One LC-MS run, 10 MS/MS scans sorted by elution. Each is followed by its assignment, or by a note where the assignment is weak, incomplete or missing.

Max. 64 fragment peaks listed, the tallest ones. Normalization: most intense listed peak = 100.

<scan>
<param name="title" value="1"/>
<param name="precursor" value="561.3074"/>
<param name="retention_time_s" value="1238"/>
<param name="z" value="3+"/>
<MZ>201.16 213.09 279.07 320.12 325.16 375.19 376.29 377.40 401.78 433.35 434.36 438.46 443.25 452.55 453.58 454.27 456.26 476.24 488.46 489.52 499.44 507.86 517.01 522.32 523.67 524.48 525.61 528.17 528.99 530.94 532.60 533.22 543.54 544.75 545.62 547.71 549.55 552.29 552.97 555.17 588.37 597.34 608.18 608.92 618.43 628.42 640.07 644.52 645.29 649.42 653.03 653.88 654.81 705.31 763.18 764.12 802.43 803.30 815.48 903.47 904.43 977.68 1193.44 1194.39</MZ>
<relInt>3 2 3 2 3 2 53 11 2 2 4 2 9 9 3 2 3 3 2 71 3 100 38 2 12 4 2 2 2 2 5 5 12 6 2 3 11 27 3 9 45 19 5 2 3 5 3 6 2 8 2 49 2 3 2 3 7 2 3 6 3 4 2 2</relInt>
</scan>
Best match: (+229.16)-TPAQ(+0.98)YDASELK(+229.16)
Assignment confidence: 0.95
Elemental formula: C69[13C]8H122N14[15N]2O25
Share of listed intensity explained: 44%
Interpreted peaks: 376.29 = y1, 618.43 = y3, 499.44 = b3, 628.42 = b4, 977.68 = b7, 1193.44 = b9, 597.34 = b9(2+), 653.88 = b10(2+), 523.67 = b8-H2O(2+), 588.37 = b9-H2O(2+), 489.52 = y2 or b7(2+), 377.40 = y1 13C

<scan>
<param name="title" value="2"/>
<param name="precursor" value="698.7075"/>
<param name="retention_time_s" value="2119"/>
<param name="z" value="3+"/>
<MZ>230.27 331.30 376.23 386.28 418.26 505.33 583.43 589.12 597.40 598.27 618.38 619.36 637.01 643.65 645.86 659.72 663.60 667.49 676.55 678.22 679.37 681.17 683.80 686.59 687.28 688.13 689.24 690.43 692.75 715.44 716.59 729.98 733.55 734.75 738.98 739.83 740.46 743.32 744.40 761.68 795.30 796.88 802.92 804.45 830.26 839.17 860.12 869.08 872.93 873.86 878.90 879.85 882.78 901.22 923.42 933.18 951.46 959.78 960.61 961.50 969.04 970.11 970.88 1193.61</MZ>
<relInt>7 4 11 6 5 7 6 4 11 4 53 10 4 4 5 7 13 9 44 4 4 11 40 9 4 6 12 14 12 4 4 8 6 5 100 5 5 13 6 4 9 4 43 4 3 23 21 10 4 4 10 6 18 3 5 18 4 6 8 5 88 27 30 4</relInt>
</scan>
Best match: no confident match

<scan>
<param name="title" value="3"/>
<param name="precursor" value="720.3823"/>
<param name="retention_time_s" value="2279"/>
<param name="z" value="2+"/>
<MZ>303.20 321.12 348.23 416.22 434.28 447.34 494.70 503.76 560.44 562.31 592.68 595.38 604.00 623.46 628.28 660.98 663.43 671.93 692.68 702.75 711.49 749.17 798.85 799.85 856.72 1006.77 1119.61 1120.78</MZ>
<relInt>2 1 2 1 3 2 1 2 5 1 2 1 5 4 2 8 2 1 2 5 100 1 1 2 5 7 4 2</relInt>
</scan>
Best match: (+229.16)-DLYANTVLSGGT
Assignment confidence: 0.75
Interpreted peaks: 434.28 = y5, 1006.77 = b7, 1119.61 = b8, 711.49 = precursor-H2O(2+), 1120.78 = b8 13C

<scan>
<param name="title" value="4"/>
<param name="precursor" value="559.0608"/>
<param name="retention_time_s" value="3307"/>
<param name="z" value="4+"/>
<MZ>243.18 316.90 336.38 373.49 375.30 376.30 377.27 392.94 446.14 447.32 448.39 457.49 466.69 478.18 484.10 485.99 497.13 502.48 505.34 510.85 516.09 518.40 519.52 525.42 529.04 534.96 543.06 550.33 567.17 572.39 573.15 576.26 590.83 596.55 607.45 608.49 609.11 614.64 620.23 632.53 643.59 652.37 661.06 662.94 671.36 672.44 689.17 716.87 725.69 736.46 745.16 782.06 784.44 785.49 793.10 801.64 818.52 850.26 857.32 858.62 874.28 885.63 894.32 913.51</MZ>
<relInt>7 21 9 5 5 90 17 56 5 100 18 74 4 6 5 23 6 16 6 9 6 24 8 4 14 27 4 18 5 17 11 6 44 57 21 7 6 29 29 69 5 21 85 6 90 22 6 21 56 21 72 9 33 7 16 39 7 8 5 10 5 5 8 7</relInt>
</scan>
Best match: (+229.16)-NIDVLEGNEQFINAAK(+229.16)
Assignment confidence: 0.99
Elemental formula: C93[13C]8H163N23[15N]2O31
Share of listed intensity explained: 67%
Source protein: Trypsin (P00761)
Location: 62-77
Interpreted peaks: 376.30 = y1, 447.32 = y2, 518.40 = y3, 316.90 = y4(2+), 510.85 = y7(2+), 661.06 = y10(2+), 725.69 = y11(2+), 782.06 = y12(2+), 572.39 = b3, 336.38 = b4(2+), 784.44 = b5, 392.94 = b5(2+), 913.51 = b6, 485.99 = b7(2+), 607.45 = b9(2+), 745.16 = b11(2+), 801.64 = b12(2+), 858.62 = b13(2+), 894.32 = b14(2+), 457.49 = b6(2+) or b2, 632.53 = y9(2+) or y4, 671.36 = b4 or b10(2+), 377.27 = y1 13C, 448.39 = y2 13C, 519.52 = y3 13C, 785.49 = b5 13C

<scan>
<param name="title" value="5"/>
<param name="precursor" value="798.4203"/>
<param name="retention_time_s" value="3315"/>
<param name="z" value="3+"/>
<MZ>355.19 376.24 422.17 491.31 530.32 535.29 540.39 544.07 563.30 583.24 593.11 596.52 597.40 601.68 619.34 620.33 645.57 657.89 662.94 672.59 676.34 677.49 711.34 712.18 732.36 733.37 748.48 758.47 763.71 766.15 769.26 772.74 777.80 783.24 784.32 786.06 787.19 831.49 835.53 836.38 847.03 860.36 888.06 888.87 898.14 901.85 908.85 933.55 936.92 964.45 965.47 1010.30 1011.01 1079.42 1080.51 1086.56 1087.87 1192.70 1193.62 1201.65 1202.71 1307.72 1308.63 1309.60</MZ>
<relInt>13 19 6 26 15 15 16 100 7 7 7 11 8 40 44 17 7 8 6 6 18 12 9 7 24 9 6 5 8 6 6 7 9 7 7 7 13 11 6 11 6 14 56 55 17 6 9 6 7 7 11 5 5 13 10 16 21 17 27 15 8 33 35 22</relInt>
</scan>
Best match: (+229.16)-IGYIC(+57.02)QDIDPEQLQDK(+229.16)
Assignment confidence: 0.99
Elemental formula: C99[13C]8H171N23[15N]2O34S
Share of listed intensity explained: 57%
Source protein: Importin subunit beta-1 (KPNB1, Q14974)
Location: 154-169
Interpreted peaks: 376.24 = y1, 491.31 = y2, 619.34 = y3, 732.36 = y4, 860.36 = y5, 1086.56 = y7, 544.07 = y7(2+), 1201.65 = y8, 601.68 = y8(2+), 657.89 = y9(2+), 563.30 = b3, 676.34 = b4, 836.38 = b5, 964.45 = b6, 1079.42 = b7, 540.39 = b7(2+), 1192.70 = b8, 1307.72 = b9, 831.49 = b12(2+), 888.06 = b13(2+), 758.47 = b11-H2O(2+), 535.29 = a3, 620.33 = y3 13C, 733.37 = y4 13C, 1080.51 = b7 13C, 1202.71 = y8 13C

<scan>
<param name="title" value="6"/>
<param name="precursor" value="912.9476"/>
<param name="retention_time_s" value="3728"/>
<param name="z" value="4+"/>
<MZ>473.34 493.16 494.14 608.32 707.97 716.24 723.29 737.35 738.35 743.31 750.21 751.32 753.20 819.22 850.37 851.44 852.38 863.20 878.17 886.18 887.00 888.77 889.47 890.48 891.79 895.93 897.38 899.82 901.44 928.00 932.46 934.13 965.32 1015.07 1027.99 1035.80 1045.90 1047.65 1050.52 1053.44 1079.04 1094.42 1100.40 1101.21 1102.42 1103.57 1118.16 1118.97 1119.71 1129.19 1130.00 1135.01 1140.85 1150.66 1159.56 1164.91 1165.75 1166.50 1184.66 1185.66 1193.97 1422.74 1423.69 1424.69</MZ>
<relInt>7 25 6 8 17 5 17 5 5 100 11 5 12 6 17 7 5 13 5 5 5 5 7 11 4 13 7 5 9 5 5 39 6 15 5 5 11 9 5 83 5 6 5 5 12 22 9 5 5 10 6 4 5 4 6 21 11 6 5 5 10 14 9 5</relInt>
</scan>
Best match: (+229.16)-DAGYGGLSLSIEGPSK(+229.16)VDINTEDLEDGTC(+57.02)R + a sodium ion in place of a proton (+21.982 Da) (site open)
Assignment confidence: 0.90
Source protein: Filamin-A (FLNA, P21333)
Location: 2074-2103
Interpreted peaks: 493.16 = y4, 737.35 = y6, 850.37 = y7, 965.32 = y8, 1100.40 = y17(2+), 1129.19 = y18(2+), 753.20 = y18(3+), 1193.97 = y19(2+), 1102.42 = y29(3+), 473.34 = b3, 750.21 = b6, 863.20 = b7, 1045.90 = b17(2+), 1103.57 = b18(2+), 1159.56 = b19(2+), 1053.44 = y27-H2O(3+), 932.46 = b8-H2O, 494.14 = y4 13C, 751.32 = b6 13C, 851.44 = y7 13C

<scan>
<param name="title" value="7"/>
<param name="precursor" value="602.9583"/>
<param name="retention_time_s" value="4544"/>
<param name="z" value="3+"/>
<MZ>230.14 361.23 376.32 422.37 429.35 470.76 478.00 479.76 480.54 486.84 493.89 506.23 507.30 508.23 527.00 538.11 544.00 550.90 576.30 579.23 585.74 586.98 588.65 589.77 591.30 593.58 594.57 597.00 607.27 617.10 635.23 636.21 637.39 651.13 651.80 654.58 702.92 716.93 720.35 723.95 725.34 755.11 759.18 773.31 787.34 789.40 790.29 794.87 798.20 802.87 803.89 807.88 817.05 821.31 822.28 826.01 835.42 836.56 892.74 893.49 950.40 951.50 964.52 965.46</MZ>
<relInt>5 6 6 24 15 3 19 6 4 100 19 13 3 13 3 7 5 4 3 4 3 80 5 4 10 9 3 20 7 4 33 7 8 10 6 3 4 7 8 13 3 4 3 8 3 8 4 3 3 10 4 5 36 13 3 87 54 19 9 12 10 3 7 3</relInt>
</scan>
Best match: (+229.16)-MFVLDEADEMLSR with a sodium ion in place of a proton (+21.982 Da) (unlocalised)
Assignment confidence: 0.90
Interpreted peaks: 506.23 = y4, 635.23 = y5, 422.37 = y7(2+), 486.84 = y8(2+), 723.95 = y12(2+), 361.23 = b1, 508.23 = b2, 607.27 = b3, 720.35 = b4, 835.42 = b5, 964.52 = b6, 586.98 = b8(2+), 651.13 = b9(2+), 773.31 = b11(2+), 817.05 = b12(2+), 579.23 = a3, 597.00 = precursor-H2O(3+), 507.30 = y4 13C, 636.21 = y5 13C, 836.56 = b5 13C, 965.46 = b6 13C

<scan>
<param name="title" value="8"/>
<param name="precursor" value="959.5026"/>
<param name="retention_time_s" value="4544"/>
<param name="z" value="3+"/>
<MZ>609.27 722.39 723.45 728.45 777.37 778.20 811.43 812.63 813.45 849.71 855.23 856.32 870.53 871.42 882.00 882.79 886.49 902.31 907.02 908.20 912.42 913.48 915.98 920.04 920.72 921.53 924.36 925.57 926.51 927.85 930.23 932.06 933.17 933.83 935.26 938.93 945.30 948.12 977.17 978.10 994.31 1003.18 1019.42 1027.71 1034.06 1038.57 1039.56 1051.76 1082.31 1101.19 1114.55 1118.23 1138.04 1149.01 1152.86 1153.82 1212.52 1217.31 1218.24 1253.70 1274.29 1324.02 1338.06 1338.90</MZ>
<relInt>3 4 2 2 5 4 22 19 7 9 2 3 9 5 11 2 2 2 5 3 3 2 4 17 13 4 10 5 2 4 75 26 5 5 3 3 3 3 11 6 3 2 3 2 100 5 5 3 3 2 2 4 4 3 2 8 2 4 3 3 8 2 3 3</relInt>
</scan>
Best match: (+229.16)-LQVEHPC(+57.02)TEMVADVNLPAAQLQIA
Assignment confidence: 0.99
Elemental formula: C122[13C]4H207N32[15N]O39S2
Share of listed intensity explained: 15%
Source protein: Acetyl-CoA carboxylase 1 (ACACA, Q13085)
Location: 442-465
Interpreted peaks: 811.43 = y8, 924.36 = y9, 1038.57 = y10, 870.53 = b13(2+), 920.04 = b14(2+), 977.17 = b15(2+)

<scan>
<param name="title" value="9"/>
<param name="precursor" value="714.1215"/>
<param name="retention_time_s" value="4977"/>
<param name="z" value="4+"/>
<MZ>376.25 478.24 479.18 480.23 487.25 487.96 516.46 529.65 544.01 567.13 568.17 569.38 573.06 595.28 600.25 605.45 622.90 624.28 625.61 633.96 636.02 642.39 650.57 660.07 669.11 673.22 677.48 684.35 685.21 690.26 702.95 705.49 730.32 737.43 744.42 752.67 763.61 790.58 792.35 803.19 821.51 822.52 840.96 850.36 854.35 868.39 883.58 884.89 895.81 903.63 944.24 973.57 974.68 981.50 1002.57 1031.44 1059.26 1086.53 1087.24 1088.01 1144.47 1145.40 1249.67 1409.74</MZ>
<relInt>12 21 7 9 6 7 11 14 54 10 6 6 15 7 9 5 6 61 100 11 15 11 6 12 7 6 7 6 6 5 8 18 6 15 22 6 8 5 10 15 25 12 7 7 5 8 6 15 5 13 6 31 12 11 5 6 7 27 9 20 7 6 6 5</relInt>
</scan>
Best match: (+229.16)-EGILSDEIYC(+57.02)PPETAVLLGSYAVQ
Assignment confidence: 0.90
Elemental formula: C125[13C]4H202N27[15N]O42S
Share of listed intensity explained: 44%
Source protein: Ezrin (EZR, P15311)
Location: 108-131
Interpreted peaks: 480.23 = y4, 624.28 = y6, 737.43 = y7, 850.36 = y8, 642.39 = b4, 973.57 = b7, 1086.53 = b8, 544.01 = b8(2+), 1249.67 = b9, 625.61 = b9(2+), 1409.74 = b10, 705.49 = b10(2+), 1059.26 = b17(2+), 974.68 = b7 13C

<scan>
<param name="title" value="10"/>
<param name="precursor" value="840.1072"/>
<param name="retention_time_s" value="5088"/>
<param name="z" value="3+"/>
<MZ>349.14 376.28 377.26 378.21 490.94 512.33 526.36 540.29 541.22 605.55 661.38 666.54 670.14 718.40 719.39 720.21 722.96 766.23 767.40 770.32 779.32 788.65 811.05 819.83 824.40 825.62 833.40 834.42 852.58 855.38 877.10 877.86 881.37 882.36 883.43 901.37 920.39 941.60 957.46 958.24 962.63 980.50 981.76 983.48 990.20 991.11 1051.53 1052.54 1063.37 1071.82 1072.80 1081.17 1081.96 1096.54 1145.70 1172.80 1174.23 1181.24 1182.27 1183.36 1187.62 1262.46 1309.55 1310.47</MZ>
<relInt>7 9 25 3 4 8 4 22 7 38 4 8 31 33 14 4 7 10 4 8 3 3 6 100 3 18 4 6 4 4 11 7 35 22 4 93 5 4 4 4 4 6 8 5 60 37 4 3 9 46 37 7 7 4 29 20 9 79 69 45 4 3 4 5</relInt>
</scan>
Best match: (+229.16)-FYPEDVAEELIQDITQK(+229.16) plus a sodium ion in place of a proton (+21.982 Da), site not determined
Assignment confidence: 0.90
Source protein: Ezrin (EZR, P15311)
Location: 84-100
Interpreted peaks: 376.28 = y1, 718.40 = y4, 855.38 = y5, 983.48 = y6, 1096.54 = y7, 605.55 = y8(2+), 670.14 = y9(2+), 819.83 = y12(2+), 877.10 = y13(2+), 941.60 = y14(2+), 990.20 = y15(2+), 377.26 = b1, 540.29 = b2, 881.37 = b5, 980.50 = b6, 1051.53 = b7, 1309.55 = b9, 901.37 = b13(2+), 957.46 = b14(2+), 349.14 = a1, 512.33 = a2, 1071.82 = y16(2+) or b16(2+), 378.21 = b1 13C, 541.22 = b2 13C, 719.39 = y4 13C, 882.36 = b5 13C, 1052.54 = b7 13C

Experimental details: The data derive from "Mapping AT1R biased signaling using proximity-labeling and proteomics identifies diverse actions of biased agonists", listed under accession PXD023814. The biological source of the sample is Homo sapiens. Sample conditions: material: cells (streptavidin-enriched proximity-labeled proteins); genotype: doxycycline-inducible AT1R-APEX overexpression; extract: biotin-streptavidin enrichment; method: TMT multiplexed labeling, Orbitrap. Enzyme used for proteolysis: trypsin. Fragmentation by CID. Fragments were measured at unit resolution, so match them within 0.5 m/z.